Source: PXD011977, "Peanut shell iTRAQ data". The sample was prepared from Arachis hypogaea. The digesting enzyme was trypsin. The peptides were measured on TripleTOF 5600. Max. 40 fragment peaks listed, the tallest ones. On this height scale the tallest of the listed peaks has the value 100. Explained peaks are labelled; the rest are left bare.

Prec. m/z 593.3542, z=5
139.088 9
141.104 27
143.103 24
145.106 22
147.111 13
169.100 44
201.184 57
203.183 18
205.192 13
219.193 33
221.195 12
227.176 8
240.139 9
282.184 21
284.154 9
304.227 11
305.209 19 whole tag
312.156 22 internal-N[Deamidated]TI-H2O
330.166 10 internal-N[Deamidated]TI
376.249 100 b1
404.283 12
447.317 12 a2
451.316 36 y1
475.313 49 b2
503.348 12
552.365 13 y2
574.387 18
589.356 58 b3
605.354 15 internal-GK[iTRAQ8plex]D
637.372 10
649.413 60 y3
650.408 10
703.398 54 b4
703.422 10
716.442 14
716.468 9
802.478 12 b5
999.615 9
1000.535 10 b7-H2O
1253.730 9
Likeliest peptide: [iTRAQ8plex]-AVNNVN[Deamidated]TIIAPALIGK[iTRAQ8plex]DPTK[iTRAQ8plex]
Confidence: 45%
Other contenders: [iTRAQ8plex]-AVNNVNTIIAPALIGK[iTRAQ8plex]DPTK[iTRAQ8plex] as its M+1 isotope (35%)
Deamidation and a 13C precursor both add about 1 Da.
Neutral mass: 2961.735 Da